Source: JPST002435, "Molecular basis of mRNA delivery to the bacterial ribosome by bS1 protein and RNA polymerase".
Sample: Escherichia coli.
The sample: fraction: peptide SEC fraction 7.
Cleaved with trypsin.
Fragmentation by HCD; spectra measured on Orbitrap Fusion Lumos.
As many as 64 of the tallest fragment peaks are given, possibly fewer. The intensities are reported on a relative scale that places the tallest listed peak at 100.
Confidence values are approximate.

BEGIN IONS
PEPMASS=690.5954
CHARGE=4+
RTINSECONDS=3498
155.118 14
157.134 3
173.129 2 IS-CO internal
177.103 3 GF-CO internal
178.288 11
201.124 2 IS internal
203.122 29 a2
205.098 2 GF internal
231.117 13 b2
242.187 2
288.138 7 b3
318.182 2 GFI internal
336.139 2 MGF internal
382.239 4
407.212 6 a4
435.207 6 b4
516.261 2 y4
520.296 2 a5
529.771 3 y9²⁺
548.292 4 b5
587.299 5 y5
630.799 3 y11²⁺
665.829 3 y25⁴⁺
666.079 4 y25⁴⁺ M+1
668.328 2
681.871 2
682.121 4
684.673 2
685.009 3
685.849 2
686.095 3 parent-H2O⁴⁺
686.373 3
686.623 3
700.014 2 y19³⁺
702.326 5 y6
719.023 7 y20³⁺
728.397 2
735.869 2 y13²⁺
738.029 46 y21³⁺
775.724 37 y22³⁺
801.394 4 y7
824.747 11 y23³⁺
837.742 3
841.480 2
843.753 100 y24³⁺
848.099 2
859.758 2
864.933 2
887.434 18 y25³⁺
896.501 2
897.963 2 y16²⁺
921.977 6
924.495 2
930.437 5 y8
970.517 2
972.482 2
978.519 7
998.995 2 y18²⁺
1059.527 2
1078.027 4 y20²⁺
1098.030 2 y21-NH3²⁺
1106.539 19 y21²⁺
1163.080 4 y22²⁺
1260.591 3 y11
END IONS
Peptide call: VMGFIGGTSDRPAPISDKEVDAIMN[-17.0265]R (prob. 70%)